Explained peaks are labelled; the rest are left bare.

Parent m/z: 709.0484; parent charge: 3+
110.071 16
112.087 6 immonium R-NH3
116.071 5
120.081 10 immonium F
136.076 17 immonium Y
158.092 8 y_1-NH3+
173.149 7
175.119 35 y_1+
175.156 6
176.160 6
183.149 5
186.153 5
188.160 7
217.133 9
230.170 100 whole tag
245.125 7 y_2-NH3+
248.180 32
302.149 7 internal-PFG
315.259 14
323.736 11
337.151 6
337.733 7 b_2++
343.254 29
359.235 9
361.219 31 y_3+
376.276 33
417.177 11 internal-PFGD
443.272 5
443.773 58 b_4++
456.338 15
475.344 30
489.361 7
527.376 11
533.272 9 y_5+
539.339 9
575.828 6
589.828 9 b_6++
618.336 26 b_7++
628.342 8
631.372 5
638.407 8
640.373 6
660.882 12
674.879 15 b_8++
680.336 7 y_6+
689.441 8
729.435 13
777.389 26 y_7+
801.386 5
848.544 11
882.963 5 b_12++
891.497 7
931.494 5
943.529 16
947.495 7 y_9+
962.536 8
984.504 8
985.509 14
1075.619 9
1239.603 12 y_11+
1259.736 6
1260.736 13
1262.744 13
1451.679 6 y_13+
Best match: (+229.16)-SK(+229.16)PDYEGLPFGDVSR (prob. 99%)
Molecular formula: C90[13C]8H151N21[15N]2O29; Calculated monoisotopic mass: 2124.1257 Da; Intensity explained: 48%; Backbone bonds with an ion: 9 of 14; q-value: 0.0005; Protein match: Sulfhydryl oxidase (QSOX1, I3J0L8); Protein positions: 136-150; Protein's organism: Oreochromis niloticus; Termini: one end was not made by the enzyme; Order not fixed by the main ion series: S1-K2, P3-D4, Y5-E6, G11-D12, V13-S14

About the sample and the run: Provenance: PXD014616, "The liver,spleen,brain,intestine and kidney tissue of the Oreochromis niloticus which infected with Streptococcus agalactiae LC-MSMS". organism=Oreochromis niloticus niloticus. Sample conditions: fraction: 10. The protein sample was treated with trypsin for digestion. The instrument was Q Exactive, and the fragmentation method was HCD.